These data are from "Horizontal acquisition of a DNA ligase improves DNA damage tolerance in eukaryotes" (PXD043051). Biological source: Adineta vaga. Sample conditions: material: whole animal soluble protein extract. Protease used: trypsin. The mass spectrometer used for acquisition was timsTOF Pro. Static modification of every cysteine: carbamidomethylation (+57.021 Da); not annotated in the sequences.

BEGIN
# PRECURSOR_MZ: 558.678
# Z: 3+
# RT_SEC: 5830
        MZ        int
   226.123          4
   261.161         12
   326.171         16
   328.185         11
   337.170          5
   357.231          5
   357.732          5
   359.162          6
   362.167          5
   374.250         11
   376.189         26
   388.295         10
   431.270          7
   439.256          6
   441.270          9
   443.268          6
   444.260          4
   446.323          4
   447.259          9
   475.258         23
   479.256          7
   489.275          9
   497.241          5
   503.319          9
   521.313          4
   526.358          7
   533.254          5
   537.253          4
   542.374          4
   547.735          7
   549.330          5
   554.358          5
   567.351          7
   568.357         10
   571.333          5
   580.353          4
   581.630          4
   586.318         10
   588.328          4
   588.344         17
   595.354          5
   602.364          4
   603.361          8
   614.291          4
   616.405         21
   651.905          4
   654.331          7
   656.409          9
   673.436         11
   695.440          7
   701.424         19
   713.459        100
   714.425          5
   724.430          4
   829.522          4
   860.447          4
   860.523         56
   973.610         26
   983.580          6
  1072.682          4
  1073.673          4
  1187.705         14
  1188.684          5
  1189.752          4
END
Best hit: ILFLDVLFPLDLKK, probability 0.99
Mods: none
Calculated monoisotopic mass: 1673.0168 Da
Explained intensity: 63%
Cleavages seen: 10 of 13
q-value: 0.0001
Precursor neutral mass: 1673.012 Da
Order not fixed by the main ion series: L12-K14
Peak assignments: 388.30 y3; 503.32 y4; 616.41 y5; 713.46 y6; 357.23 y6²⁺; 860.52 y7; 973.61 y8; 1072.68 y9; 1187.71 y10; 724.43 y12²⁺; 374.25 b3; 602.36 b5; 701.42 b6; 695.44 y6-H2O; 261.16 internal-LF; 326.17 internal-PLD; 328.19 internal-LDV; 376.19 internal-FLD; 439.26 internal-PLDL; 441.27 internal-LDVL; 475.26 internal-FLDV; 489.28 internal-LFLD; 567.35 internal-PLDLK